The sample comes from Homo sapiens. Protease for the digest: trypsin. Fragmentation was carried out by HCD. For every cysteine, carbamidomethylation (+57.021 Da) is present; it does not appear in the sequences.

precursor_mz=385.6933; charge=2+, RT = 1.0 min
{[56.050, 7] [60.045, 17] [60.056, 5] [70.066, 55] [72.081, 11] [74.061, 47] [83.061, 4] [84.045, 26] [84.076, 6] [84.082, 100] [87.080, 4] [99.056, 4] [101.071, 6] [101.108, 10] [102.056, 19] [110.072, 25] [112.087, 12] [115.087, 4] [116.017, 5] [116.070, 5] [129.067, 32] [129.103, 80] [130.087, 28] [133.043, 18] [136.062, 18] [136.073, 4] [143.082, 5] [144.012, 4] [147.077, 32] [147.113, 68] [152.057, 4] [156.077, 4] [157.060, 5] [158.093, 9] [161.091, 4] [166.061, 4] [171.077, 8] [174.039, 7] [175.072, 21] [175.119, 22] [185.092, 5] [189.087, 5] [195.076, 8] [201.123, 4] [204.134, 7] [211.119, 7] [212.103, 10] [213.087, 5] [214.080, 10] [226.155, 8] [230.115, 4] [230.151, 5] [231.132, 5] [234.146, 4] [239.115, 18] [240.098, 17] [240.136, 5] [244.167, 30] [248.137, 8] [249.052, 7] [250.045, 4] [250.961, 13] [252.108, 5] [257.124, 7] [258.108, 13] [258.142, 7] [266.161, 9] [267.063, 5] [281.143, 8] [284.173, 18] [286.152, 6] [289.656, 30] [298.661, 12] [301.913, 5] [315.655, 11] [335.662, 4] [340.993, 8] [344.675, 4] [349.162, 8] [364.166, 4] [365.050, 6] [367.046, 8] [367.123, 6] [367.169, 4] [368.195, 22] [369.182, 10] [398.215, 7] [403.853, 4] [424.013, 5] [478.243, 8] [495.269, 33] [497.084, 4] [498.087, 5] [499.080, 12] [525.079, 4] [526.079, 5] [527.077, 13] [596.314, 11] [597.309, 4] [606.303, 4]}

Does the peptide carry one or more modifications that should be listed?
No, there is none to report.

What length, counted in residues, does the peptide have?
Its length is 7 residues.

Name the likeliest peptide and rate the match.
#1 SSTPNHK | 90%

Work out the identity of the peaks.
60.045 a1, 70.066 immonium P, 74.061 immonium T, 84.082 immonium K-NH3, 101.108 immonium K, 110.072 immonium H, 129.103 y1-H2O, 130.087 y1-NH3, 147.077 a2, 147.113 y1, 157.060 b2-H2O, 175.072 b2, 248.137 y4++, 258.108 b3-H2O, 266.161 y2-H2O, 284.173 y2, 289.656 y5-H2O++, 298.661 y5++, 349.162 internal-PNH, 398.215 y3, 478.243 y4-NH3, 495.269 y4, 596.314 y5